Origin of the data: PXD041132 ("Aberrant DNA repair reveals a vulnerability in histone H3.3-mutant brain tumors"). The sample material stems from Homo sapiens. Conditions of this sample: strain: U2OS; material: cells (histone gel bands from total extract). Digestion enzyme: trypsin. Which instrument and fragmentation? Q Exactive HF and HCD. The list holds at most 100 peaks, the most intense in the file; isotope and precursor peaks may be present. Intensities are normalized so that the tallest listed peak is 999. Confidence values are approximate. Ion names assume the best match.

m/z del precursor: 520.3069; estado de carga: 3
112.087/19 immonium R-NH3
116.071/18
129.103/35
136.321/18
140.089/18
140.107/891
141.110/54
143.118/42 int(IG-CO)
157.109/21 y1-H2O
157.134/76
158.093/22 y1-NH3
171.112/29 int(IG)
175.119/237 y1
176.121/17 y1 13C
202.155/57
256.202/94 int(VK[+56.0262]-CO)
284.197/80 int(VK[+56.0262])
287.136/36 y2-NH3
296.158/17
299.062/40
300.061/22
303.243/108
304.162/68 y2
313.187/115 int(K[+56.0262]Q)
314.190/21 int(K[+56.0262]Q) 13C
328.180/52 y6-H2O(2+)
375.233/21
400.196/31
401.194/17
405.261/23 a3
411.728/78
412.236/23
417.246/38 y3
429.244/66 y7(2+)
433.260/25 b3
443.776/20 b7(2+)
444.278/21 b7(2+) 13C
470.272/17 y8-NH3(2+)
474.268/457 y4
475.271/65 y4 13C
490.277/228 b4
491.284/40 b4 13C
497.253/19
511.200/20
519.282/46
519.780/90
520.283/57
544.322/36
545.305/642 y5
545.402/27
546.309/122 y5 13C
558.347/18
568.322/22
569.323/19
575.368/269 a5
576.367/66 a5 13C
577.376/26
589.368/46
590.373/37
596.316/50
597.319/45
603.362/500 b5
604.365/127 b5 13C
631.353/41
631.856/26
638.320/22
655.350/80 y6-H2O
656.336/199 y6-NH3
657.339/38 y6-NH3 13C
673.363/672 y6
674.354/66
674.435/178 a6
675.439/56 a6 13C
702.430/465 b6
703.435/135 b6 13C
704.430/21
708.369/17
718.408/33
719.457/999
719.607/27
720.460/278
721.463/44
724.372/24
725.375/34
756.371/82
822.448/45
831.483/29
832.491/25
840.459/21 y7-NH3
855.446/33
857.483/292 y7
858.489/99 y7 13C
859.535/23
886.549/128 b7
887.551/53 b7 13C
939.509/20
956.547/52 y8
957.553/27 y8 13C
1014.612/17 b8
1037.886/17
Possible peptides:
  RYIGIVK[+56.0262]QAGLER	90%
PTMs: propionylation on K7 | Error: -0.2 ppm | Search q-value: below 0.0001 | Neutral mass: 1557.899 Da